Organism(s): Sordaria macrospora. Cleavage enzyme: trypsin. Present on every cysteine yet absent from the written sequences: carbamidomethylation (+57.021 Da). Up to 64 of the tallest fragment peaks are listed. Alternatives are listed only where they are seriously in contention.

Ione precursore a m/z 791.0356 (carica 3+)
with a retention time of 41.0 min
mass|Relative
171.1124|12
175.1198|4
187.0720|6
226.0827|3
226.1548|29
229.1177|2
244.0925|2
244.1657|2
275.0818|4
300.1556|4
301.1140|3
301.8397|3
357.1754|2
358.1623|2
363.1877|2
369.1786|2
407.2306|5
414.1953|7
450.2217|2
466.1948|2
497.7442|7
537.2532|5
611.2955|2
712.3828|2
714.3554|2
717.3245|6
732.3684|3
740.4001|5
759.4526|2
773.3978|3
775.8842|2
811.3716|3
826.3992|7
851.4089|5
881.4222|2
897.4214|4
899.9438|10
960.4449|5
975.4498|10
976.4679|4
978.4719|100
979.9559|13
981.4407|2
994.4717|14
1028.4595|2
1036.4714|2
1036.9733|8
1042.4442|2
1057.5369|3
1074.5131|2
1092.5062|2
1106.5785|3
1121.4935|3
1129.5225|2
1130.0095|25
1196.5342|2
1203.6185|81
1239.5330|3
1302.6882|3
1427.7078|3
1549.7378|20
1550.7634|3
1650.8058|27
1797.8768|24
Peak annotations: 978.4719 y10 | 1203.6185 y12 | 226.1548 internal PK | 1650.8058 y16 | 1797.8768 y17 | 1549.7378 y15 | 171.1124 b2 | 414.1953 b4 | 187.0720 internal GE | 537.2532 y5 | 960.4449 y10-H2O | 300.1556 b3 | 275.0818 internal NC | 226.0827 internal EN-H2O | 1302.6882 y13 | 301.1140 internal GEN | 1106.5785 y11 | 881.4222 y9 | 1129.5225 y21++ | 244.0925 internal EN | 363.1877 y3 | 1036.4714 y19++ | 450.2217 y4
Best candidate: IGENCFTSCVPKPGSSLSSSEK
Est. probability: 99%
Monoisotopic mass: 2370.0832 Da; Bond coverage: 15 of 21; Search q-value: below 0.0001; Protein: Mitochondrial import inner membrane translocase subunit (SMACR_07077, A0A8S8ZHJ8); Location: 34-55; Neutral mass: 2370.085 Da; Order taken from the database: S8-C9, G14-L17, S20-K22